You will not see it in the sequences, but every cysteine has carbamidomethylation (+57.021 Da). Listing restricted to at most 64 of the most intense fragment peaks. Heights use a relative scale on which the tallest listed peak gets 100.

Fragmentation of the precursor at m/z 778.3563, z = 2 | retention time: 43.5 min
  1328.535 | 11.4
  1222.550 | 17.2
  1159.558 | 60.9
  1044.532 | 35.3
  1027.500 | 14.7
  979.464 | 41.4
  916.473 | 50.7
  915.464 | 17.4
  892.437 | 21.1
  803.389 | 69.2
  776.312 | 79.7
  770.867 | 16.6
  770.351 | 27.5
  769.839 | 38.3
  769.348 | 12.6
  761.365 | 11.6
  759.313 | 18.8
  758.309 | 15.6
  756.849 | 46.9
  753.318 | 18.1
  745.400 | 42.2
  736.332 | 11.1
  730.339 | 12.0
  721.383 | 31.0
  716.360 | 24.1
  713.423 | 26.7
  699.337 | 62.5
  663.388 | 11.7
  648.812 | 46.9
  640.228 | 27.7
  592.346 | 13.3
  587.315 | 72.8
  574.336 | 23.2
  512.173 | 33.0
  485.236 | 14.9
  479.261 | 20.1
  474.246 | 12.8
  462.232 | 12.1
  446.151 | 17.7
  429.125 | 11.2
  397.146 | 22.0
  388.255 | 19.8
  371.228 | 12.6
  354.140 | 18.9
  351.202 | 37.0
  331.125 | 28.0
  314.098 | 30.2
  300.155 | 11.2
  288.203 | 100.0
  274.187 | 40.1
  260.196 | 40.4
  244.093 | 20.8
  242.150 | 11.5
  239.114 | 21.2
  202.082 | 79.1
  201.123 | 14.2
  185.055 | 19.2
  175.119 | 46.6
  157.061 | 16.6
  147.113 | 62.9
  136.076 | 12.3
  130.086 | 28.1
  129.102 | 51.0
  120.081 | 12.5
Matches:
1. [Carbamyl]-DTHDQLSEPSEVR (confidence 85%)
2. none of these (confidence 15%)
Elemental formula: C62H98N20O27; Monoisotopic mass: 1554.6910 Da; Precursor error: +4.5 ppm; Share of listed intensity explained: 36%; Bonds covered: 10 of 12; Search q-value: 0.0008; Source protein: Plectin (PLEC, Q15149); Protein positions: 3969-3981; Observed mass: 1554.698 Da
Annotated peaks: 175.12 y1, 274.19 y2, 354.14 int(THD), 397.15 b3, 512.17 b4, 587.32 y5, 640.23 b5, 648.81 y11^2, 699.34 y12^2, 716.36 y6, 753.32 b6, 769.35 p-H2O^2, 769.84 p-NH3^2, 803.39 y7, 916.47 y8, 1027.50 y9-NH3, 1044.53 y9, 1159.56 y10

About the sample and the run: The sample derives from Homo sapiens. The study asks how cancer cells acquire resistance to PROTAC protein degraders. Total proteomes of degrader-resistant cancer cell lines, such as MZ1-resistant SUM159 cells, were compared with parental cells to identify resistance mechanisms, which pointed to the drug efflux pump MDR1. The peptides result from digestion with trypsin. Fragment ions were generated by HCD.